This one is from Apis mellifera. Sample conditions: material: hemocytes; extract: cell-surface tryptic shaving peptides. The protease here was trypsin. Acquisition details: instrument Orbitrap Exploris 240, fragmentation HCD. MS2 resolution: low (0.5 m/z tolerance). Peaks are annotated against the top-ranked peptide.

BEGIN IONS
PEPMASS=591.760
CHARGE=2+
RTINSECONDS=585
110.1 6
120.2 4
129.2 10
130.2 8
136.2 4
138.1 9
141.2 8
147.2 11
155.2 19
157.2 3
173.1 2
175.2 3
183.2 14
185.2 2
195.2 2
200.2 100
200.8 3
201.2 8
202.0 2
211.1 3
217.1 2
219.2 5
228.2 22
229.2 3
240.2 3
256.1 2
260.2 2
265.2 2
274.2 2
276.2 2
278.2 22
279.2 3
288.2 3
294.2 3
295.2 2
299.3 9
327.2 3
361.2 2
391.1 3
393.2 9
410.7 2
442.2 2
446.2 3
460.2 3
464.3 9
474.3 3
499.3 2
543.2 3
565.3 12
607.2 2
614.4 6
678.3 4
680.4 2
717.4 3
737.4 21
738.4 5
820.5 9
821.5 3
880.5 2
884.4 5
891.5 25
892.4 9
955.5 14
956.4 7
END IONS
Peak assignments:
200.2 → a2+
228.2 → b2+
278.2 → y2+
737.4 → y7+
955.5 → y9+
565.3 → y5+
147.2 → y1+
129.2 → y1-H2O+
299.3 → b3+
393.2 → y3+
464.3 → y4+
956.4 → y9+ 13C
738.4 → y7+ 13C
884.4 → y8+
211.1 → b2-NH3+
680.4 → y6+
260.2 → y2-H2O+
Top candidate: NIAM[Oxidation]GDTADMK
Reliability: 99%
Other candidates: none
PTMs: oxidation on M4
Chemical formula: C46H79N13O19S2
Theoretical neutral mass: 1181.5057 Da
Bonds covered: 9 of 10
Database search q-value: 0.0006
Protein's organism: Apis mellifera
Precursor neutral mass: 1181.505 Da
Order taken from the database: N1-I2